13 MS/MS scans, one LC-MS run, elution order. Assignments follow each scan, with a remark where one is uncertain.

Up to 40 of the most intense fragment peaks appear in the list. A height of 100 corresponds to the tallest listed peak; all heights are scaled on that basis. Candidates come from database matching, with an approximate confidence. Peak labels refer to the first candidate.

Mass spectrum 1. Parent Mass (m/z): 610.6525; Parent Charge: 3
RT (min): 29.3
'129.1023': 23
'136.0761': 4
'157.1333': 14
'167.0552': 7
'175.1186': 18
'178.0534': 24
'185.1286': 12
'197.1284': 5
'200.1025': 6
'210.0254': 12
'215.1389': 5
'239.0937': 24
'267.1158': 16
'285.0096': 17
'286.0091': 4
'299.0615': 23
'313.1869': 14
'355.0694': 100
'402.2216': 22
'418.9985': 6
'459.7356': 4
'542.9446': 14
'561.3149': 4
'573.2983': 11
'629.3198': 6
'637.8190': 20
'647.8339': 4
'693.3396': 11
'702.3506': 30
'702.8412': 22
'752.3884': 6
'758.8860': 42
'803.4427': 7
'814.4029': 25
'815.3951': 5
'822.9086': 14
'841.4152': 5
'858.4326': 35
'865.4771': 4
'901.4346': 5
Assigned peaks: 758.8860 y12 2+, 858.4326 y14 2+, 702.3506 y11 2+, 814.4029 y13-NH3 2+, 402.2216 y6 2+, 637.8190 y10 2+, 175.1186 y1, 313.1869 b3, 157.1333 a2, 822.9086 y13 2+, 185.1286 b2, 573.2983 y9 2+, 693.3396 y11-H2O 2+, 803.4427 y6, 200.1025 internal AQ, 901.4346 y7-NH3, 561.3149 y4, 459.7356 y7 2+
First choice: IAQLEEQVDIETRER picked at isotope +1
Certainty: very strong
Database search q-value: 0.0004

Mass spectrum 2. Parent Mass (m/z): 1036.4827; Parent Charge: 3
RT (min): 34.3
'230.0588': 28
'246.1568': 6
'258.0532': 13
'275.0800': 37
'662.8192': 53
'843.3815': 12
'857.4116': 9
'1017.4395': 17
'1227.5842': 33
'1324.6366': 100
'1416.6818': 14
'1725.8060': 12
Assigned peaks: 1324.6366 y10, 662.8192 y10 2+, 275.0800 b2, 1227.5842 y9, 1017.4395 y7, 258.0532 b2-NH3, 1725.8060 y14, 857.4116 y6
First choice: C[Carbamidomethyl]NPSVGLIC[Carbamidomethyl]HNKDQGTPPIC[Carbamidomethyl]YNYEIR picked at isotope +2
Certainty: weak
Next best: C[Carbamidomethyl]NPSVGLIC[Carbamidomethyl]HN[Deamidated]KDQGTPPIC[Carbamidomethyl]YNYEIR picked at isotope +1 (very weak)

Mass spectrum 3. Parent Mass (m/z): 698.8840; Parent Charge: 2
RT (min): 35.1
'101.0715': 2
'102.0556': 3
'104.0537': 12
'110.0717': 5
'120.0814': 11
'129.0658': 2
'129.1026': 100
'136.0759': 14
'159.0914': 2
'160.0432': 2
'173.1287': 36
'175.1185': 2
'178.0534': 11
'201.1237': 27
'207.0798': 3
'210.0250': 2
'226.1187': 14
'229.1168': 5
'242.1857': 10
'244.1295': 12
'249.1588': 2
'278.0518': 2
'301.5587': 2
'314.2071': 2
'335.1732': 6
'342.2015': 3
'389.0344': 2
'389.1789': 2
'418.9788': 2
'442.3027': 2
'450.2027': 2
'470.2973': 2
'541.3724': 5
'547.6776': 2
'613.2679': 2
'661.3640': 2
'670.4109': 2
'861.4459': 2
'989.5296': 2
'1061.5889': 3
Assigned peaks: 173.1287 a2, 201.1237 b2, 136.0759 Y immonium, 104.0537 M immonium, 335.1732 y3, 541.3724 b5, 207.0798 y2, 1061.5889 b9, 342.2015 internal VEL, 102.0556 E immonium, 670.4109 b6, 470.2973 internal IKVE, 450.2027 y4, 442.3027 b4, 613.2679 y5, 314.2071 b3
First choice: SIIKVELYDKMG picked at isotope +1
Certainty: very strong
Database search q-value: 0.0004

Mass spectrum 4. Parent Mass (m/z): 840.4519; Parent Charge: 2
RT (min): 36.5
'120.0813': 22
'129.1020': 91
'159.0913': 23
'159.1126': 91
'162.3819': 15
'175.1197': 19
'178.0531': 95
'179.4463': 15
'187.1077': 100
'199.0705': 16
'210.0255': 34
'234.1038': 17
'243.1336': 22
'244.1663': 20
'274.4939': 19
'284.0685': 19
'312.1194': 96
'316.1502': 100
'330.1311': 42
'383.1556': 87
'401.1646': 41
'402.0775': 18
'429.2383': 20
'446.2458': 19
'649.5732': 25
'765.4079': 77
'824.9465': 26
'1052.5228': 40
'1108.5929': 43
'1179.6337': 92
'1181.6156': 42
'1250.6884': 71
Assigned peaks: 316.1502 b3, 187.1077 b2, 1179.6337 y10, 159.1126 a2, 765.4079 y6, 1108.5929 y9, 120.0813 F immonium, 243.1336 internal EL, 429.2383 b4, 175.1197 y1
First choice: SVELAANTKGIC[Carbamidomethyl]FIR picked at isotope +1
Certainty: weak
Next best: SVELAANTKGIC[Carbamidomethyl]FLR picked at isotope +1 (weak)

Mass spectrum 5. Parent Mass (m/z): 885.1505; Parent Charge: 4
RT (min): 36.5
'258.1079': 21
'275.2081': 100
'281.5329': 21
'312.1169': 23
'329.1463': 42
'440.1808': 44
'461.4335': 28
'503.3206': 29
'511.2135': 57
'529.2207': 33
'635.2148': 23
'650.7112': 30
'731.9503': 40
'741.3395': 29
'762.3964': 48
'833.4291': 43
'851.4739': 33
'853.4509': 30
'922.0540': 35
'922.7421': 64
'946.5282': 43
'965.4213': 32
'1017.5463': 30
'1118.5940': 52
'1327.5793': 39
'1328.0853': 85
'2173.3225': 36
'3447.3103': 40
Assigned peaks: 275.2081 y2, 511.2135 b5-H2O, 1118.5940 y11, 762.3964 y7, 440.1808 b4-H2O, 833.4291 y8, 946.5282 y9, 329.1463 internal AEQ, 529.2207 b5, 965.4213 y25 3+, 853.4509 y16 2+, 1017.5463 y10, 503.3206 y4, 312.1169 b3-H2O, 258.1079 internal EQ
First choice: EAEQALLQC[Carbamidomethyl]C[Carbamidomethyl]DMEDHAEC[Carbamidomethyl]VKTALAGSDIDKK picked at isotope +2
Certainty: strong
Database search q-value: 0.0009

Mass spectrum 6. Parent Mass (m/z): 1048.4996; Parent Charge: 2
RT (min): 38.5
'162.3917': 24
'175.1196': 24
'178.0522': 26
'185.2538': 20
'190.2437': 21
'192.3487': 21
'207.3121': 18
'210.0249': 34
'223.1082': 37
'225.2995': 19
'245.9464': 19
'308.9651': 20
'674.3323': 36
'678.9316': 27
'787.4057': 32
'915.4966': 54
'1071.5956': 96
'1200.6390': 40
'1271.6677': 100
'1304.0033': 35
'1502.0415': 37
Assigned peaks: 1271.6677 y11, 1071.5956 y9, 915.4966 y7, 1200.6390 y10, 223.1082 a2, 674.3323 y5, 787.4057 y6, 175.1196 y1
First choice: SYNDAC[Carbamidomethyl]LAEGVKISPEWR picked at isotope +1
Certainty: strong
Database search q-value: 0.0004

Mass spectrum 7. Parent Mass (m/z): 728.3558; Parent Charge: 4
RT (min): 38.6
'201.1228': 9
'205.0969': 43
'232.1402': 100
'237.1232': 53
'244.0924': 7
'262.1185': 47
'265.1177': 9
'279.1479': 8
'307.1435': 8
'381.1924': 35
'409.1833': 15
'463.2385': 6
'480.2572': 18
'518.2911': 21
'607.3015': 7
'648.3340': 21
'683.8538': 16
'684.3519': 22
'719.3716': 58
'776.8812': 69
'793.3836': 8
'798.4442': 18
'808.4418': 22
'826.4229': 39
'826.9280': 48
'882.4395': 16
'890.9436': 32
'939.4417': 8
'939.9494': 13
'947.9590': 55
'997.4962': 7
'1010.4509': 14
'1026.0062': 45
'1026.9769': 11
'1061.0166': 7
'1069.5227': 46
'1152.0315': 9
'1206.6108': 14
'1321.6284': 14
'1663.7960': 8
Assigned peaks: 232.1402 y2, 776.8812 y14 2+, 719.3716 y13 2+, 947.9590 y17 2+, 237.1232 internal TY-CO, 826.9280 y15 2+ iso1, 262.1185 b3, 1069.5227 y20 2+, 1026.0062 y19 2+, 205.0969 b2, 826.4229 y15 2+, 381.1924 a4, 890.9436 y16 2+, 684.3519 y12 2+ iso1, 808.4418 y7, 518.2911 y9 2+, 648.3340 y11 2+, 480.2572 internal HKVD, 683.8538 y12 2+, 409.1833 b4, 939.9494 y17-NH3 2+ iso1, 201.1228 internal VT, 265.1177 internal TY, 939.4417 y17-NH3 2+, 1061.0166 y20-NH3 2+, 244.0924 internal NE, 997.4962 y18 2+
First choice: GFGFVTYSGVNEVDAAMEARPHKVDGR picked at isotope +1
Certainty: very strong
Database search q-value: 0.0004
From protein: Heterogeneous nuclear ribonucleoprotein A1 isoform X1 (roa1, A0A1S3LJD4)

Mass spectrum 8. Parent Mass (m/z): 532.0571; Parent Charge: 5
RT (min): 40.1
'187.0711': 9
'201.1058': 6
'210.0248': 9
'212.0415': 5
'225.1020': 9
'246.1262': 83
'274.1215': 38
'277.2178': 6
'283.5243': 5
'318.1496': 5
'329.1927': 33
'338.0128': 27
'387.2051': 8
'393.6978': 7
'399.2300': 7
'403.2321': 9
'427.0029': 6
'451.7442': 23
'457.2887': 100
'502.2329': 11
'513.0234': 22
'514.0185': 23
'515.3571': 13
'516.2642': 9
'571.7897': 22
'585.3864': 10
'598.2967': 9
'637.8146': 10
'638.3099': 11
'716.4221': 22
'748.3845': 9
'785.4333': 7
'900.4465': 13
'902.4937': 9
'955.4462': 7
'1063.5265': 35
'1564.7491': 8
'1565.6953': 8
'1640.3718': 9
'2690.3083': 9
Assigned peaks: 457.2887 y4, 246.1262 a2, 274.1215 b2, 1063.5265 b8, 451.7442 y8 2+, 716.4221 y6, 571.7897 y10-NH3 2+, 900.4465 b7, 502.2329 b4, 637.8146 y11 2+, 585.3864 y5, 902.4937 y8, 187.0711 internal EG, 516.2642 y9 2+, 387.2051 b3
First choice: C[Carbamidomethyl]LIDIREYWMDQEGEMKPGRK picked at isotope +2
Certainty: very strong
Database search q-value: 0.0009
From protein: Activated RNA polymerase II transcriptional coactivator p15 (TCP4, C0H7E8)

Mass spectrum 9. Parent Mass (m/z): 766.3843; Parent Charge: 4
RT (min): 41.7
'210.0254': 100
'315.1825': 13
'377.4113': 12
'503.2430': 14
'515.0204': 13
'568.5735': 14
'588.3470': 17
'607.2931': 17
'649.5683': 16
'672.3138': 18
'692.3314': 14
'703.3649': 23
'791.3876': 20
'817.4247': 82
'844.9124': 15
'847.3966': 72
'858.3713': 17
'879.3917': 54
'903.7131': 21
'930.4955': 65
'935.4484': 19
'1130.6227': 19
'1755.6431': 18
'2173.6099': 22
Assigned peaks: 817.4247 y7, 930.4955 y8, 703.3649 y6, 791.3876 b7, 1130.6227 y10, 588.3470 y5, 692.3314 b6
First choice: KFDDSVVQADMKHWPFTVINDSTRPK picked at isotope +1
Certainty: strong
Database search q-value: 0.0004

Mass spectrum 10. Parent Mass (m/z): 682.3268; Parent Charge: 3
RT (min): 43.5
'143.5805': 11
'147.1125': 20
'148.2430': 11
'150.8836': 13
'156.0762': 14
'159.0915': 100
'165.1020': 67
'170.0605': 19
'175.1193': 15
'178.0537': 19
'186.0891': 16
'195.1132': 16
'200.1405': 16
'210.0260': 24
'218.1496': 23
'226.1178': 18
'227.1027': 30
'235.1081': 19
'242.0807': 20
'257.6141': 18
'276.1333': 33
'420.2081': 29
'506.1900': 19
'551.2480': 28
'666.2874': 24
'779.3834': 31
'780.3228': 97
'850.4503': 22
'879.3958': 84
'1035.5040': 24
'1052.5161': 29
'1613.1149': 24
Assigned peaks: 159.0915 W immonium, 780.3228 y7, 879.3958 y8, 276.1333 b2, 420.2081 y4, 551.2480 y5, 218.1496 y2, 850.4503 b7, 147.1125 y1, 186.0891 internal QG, 200.1405 y2-H2O
First choice: FQGLKFEWQVNDMSDAK picked at isotope +2
Certainty: very strong
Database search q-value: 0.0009

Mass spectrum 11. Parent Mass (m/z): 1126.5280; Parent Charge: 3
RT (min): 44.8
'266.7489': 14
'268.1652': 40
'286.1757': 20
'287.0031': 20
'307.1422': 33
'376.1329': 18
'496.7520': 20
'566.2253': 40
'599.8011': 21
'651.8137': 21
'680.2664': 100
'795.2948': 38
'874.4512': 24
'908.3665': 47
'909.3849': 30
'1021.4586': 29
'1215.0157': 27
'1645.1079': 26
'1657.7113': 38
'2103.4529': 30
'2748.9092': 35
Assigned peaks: 680.2664 y6, 908.3665 y8, 268.1652 b3-H2O, 566.2253 y5, 795.2948 y7, 307.1422 y2, 1021.4586 y9, 286.1757 b3
First choice: VSVVAQSSPFKQEMLSPSEC[Carbamidomethyl]YILDNGSDC[Carbamidomethyl]K picked at isotope +2
Certainty: strong
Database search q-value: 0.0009
From protein: Gelsolin (LOC106584171, A0A1S3PAL0)

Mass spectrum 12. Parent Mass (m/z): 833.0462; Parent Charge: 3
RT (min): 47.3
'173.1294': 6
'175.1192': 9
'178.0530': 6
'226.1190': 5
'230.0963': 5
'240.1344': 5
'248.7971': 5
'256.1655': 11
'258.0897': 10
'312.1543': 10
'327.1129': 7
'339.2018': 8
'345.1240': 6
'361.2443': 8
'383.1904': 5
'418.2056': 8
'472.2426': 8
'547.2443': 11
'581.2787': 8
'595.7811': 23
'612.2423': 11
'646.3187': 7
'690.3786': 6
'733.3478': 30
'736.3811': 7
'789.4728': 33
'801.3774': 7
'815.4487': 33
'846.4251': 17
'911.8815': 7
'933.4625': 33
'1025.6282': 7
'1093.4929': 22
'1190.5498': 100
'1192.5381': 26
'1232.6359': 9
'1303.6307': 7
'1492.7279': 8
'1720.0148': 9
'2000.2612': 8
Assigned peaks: 1190.5498 y10, 933.4625 y8, 733.3478 y6, 595.7811 y10 2+, 1093.4929 y9, 846.4251 y7, 547.2443 y4, 612.2423 b6-H2O, 258.0897 internal C[Carbamidomethyl]P, 312.1543 internal PDV, 175.1192 y1, 418.2056 y3, 1303.6307 y11, 646.3187 y5, 327.1129 internal SC[Carbamidomethyl]P-H2O, 345.1240 internal SC[Carbamidomethyl]P, 230.0963 internal C[Carbamidomethyl]P-CO, 383.1904 internal PDVA
First choice: ASC[Carbamidomethyl]PDVAQSFEIPC[Carbamidomethyl]SLSVENER picked at isotope +2
Certainty: strong
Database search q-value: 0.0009

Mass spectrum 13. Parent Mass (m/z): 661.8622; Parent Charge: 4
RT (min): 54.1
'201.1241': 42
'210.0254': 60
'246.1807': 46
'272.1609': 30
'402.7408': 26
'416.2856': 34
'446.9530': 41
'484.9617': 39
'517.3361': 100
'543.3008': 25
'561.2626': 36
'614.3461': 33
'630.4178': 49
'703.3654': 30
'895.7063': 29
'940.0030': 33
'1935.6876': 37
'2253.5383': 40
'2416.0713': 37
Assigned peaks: 517.3361 y5, 630.4178 y6, 246.1807 y2, 416.2856 y4, 614.3461 b6, 272.1609 b5 2+
First choice: VDVTKAIDLELKGDIENC[Carbamidomethyl]LTAVVK picked at isotope +1
Certainty: strong
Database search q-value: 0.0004

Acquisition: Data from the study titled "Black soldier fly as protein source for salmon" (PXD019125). Sample source (organism): Salmo salar. Skin mucus soluble protein (20 µg in PBS, pH 8 with ammonium bicarbonate) digested with trypsin overnight; nanoLC (Ultimate 3000) coupled to Q Exactive LC-MS/MS; MaxQuant label-free (MaxLFQ) quantification against salmon proteome. Sample conditions: material: skin mucus; time: 7 weeks of feeding. The peptides result from digestion with trypsin. MS2 spectra: HCD, acquired on Q Exactive.